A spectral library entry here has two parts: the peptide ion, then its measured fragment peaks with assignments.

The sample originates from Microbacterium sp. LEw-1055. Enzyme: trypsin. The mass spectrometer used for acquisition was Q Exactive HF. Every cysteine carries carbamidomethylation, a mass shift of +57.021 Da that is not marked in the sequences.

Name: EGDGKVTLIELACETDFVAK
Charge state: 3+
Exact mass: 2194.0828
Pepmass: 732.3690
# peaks
187.145 19.2 TL-CO internal
199.071 9.7 TD-H2O internal
200.139 10.1 y2-H2O
215.049 10.6
215.139 79.3 TL internal
217.081 10.7 TD internal
218.150 100.0 y2
232.075 22.1 AC internal
243.135 37.2 IE internal
262.086 20.4 CE-CO internal
263.102 9.5 DF internal
290.081 42.8 CE internal
317.219 43.1 y3
341.110 10.2 b4-H2O
358.134 9.6
364.150 30.1 TDF internal
391.128 20.0 CET internal
451.192 9.5
464.287 52.7 y4
469.204 11.0 b5-H2O
488.145 9.6
506.155 27.4 CETD internal
568.271 31.3 b6-H2O
579.312 29.2 y5
586.282 23.3 b6
653.219 9.8
669.317 20.3 b7-H2O
680.365 62.5 y6
687.325 19.1 b7
764.389 19.9
782.410 62.9 b8-H2O
783.399 26.0
800.417 48.6 b8
809.402 46.5 y7
895.483 25.1 b9-H2O
913.493 25.1 b9
969.435 76.3 y8
1024.529 24.4 b10-H2O
1040.474 53.4 y9
1042.539 56.1 b10
END
Certainty: 99%